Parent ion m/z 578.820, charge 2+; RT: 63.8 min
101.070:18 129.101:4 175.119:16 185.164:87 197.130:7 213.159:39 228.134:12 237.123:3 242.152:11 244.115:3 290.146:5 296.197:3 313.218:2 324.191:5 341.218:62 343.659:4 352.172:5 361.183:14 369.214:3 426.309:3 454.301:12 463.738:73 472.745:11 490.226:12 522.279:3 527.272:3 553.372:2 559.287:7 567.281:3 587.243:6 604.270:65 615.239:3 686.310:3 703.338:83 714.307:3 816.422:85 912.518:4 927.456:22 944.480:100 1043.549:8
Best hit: LVQLVNEADR
Match probability: 99%
Formula: C49H85N15O17; Theoretical neutral mass: 1155.6248 Da; Intensity explained: 94%; Cleavages seen: 9 of 9; Source protein: KASH domain-containing protein (HPBE_LOCUS4197, A0A3P8AH06); Observed mass: 1155.625 Da
Fragment annotation: 101.070 Q immonium | 175.119 y1 | 185.164 a2 | 213.159 b2 | 228.134 int. VQ | 242.152 int. QL | 290.146 y2 | 324.191 b3-NH3 | 341.218 b3 | 343.659 y6-NH3 2+ | 352.172 y6 2+ | 361.183 y3 | 426.309 a4 | 454.301 b4 | 463.738 y8-H2O 2+ | 472.745 y8 2+ | 490.226 y4 | 522.279 y9 2+ | 553.372 b5 | 587.243 y5-NH3 | 604.270 y5 | 686.310 y6-NH3 | 703.338 y6 | 816.422 y7 | 927.456 y8-NH3 | 944.480 y8 | 1043.549 y9

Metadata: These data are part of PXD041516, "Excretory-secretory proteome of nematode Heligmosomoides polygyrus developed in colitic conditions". Organism: Heligmosomoides polygyrus bakeri. The sample: material: excretory-secretory products; time: L4 stage (6 days post infection). Protease used: trypsin. The data come from LTQ Orbitrap Elite.